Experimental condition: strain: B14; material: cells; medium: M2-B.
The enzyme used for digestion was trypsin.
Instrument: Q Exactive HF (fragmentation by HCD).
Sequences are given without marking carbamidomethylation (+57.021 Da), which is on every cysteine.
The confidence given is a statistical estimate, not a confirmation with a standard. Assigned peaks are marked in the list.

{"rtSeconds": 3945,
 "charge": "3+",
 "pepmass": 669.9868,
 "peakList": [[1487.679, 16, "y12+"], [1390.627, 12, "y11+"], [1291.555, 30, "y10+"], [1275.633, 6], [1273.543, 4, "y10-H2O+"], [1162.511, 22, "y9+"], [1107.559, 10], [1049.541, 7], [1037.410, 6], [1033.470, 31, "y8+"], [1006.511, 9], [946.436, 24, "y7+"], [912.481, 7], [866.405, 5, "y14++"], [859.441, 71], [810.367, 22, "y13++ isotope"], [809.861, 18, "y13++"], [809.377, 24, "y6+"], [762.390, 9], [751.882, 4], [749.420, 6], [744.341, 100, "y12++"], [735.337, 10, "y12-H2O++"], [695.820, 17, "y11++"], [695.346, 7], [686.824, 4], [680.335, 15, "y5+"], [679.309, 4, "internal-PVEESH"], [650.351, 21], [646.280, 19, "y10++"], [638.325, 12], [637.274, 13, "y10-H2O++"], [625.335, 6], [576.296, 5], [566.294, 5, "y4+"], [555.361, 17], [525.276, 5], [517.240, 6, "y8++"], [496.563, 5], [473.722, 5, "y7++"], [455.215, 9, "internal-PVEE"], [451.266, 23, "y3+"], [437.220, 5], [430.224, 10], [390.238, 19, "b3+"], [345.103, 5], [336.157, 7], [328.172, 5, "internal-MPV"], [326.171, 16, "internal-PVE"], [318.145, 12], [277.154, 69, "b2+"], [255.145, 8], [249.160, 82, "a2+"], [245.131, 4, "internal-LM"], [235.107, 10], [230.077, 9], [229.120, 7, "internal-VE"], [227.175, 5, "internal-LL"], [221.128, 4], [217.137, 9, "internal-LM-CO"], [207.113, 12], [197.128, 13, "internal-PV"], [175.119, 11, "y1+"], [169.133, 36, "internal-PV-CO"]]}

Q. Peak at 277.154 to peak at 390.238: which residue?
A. The gap equals 113.084 and corresponds to leucine or isoleucine (L/I), which has a residue mass of 113.084.

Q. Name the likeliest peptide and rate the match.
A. YLLMPVEESHENDYIR
Confidence in the match: confident
Likely also present: NDDYINPEHYVPTSFAK (3+, m/z 670.65): b2+ 230.077, b3+ 345.103, y6+ 650.351, y7+ 749.420, y8+ 912.481, y9+ 1049.541, y11+ 1275.633